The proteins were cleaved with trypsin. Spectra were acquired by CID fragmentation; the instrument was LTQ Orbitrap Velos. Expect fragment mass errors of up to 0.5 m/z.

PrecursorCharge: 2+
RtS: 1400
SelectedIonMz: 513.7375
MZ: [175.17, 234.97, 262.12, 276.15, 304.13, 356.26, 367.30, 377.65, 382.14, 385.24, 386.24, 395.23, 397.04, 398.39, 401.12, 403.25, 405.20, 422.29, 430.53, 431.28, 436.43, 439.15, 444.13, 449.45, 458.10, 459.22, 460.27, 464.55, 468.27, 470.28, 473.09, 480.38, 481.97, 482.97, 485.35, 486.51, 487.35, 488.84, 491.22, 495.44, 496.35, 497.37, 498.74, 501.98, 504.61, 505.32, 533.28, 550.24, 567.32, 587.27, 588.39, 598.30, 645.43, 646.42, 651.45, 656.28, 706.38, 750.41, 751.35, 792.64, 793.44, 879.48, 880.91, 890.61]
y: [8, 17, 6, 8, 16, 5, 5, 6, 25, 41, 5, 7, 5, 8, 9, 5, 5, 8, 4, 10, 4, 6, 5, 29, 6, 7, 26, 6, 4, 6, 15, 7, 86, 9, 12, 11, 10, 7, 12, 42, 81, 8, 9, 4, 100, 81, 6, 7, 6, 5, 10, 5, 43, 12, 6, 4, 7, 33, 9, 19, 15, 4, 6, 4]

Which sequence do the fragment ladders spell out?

Converting the precursor at m/z 513.7375 (2+) to neutral mass gives 1025.460 Da.

Beginning at water plus a proton (19.018), read the y ions from the C-terminus:
y1 175.17: +156.15 = R
y2 304.13: +128.96 = E
y3 403.25: +99.12 = V
y4 460.27: +57.02 = G
y5 588.39: +128.12 = K/Q
y6 645.43: +57.04 = G
y7 792.64: +147.21 = F
y8 879.48: +86.84 = S
From: last y ion; to: whole peptide (MH+); difference: 146.99 = tentatively F, or M(+15.99)

From a start of one proton (1.007), the b ions read from the N-terminal end:
b(n) 234.97: +233.96 = unidentified residues
b(n) 382.14: +147.17 = F
b(n) 439.15: +57.01 = G
b(n) 567.32: +128.17 = K/Q

These singly charged ions give only part of the sequence: <gap 146.99>SFG(K/Q)GVER.

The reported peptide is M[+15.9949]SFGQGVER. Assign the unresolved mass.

146.99: M[+15.9949], 147.035 by calculation
Calculated mass 1025.460 Da; observed 1025.460 Da.

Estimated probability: 99%
Peak annotations:
mz,ion
175.17,y1
234.97,b2
304.13,y2
382.14,b3
385.24,y3-H2O
403.25,y3
439.15,b4
460.27,y4
504.61,precursor-H2O++
550.24,b5-NH3
567.32,b5
588.39,y5
645.43,y6
646.42,y6 13C
706.38,b7-NH3
792.64,y7
879.48,y8